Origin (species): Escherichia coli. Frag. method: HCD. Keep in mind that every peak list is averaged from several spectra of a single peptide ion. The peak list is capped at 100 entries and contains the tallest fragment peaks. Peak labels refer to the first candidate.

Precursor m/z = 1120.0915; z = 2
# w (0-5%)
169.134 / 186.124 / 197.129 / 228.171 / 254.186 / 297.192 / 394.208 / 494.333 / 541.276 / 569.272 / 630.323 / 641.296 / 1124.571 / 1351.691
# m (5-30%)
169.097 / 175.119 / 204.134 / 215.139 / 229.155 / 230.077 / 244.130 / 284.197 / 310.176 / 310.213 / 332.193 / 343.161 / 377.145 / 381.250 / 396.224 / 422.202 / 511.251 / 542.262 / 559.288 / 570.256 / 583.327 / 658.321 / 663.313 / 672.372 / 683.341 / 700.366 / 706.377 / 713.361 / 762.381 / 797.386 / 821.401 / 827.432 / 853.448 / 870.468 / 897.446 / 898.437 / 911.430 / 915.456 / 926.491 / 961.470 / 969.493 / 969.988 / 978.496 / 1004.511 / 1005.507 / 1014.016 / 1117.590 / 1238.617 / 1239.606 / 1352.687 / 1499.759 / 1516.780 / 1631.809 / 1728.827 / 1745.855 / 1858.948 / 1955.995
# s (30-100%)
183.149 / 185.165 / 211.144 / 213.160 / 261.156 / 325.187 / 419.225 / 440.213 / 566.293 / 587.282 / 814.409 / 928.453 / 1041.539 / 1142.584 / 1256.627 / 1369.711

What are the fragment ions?
y2 204.134 | y3 261.156 | y4 332.193 | y5 419.225 | y6 566.293 | y7 713.361 | y8 814.409 | y9 928.453 | y10 1041.539 | y11 1142.584 | y12 1256.627 | y13 1369.711 | y14 1516.780 | y15 1631.809 | y16 1745.855 | y17 1858.948 | y18 1955.995 | y18^2 978.496 | y19^2 1014.016 | b2 213.160 | b3 284.197 | b4 381.250 | b5 494.333 | b8 870.468 | y2-H2O 186.124 | y3-NH3 244.130 | y8-NH3 797.386 | y9-NH3 911.430 | y11-H2O 1124.571 | y12-H2O 1238.617 | y12-NH3 1239.606 | y13-H2O 1351.691 | y13-NH3 1352.687 | y14-NH3 1499.759 | y16-NH3 1728.827 | y18-H2O^2 969.493 | y18-NH3^2 969.988 | y19-NH3^2 1005.507 | b7-NH3 706.377 | b8-NH3 853.448 | a2 185.165 | internal AP 169.097 | internal PI-CO 183.149 | internal TL-H2O 197.129 | internal PI 211.144 | internal TL 215.139 | internal ND 230.077 | internal PIN 325.187 | internal IND 343.161 | internal NDF 377.145 | internal APIN 396.224 | internal PIND 440.213 | internal PINDF 587.282 | internal PINDFI 700.366

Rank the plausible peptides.
VLAPINDFINTLNTFFSAGGK (very strong)

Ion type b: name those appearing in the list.
b2, b3, b4, b5 and b8.

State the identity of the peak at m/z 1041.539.
The identity of the m/z 1041.539 peak is y10: the last 10 residues (LNTFFSAGGK), charge 1+.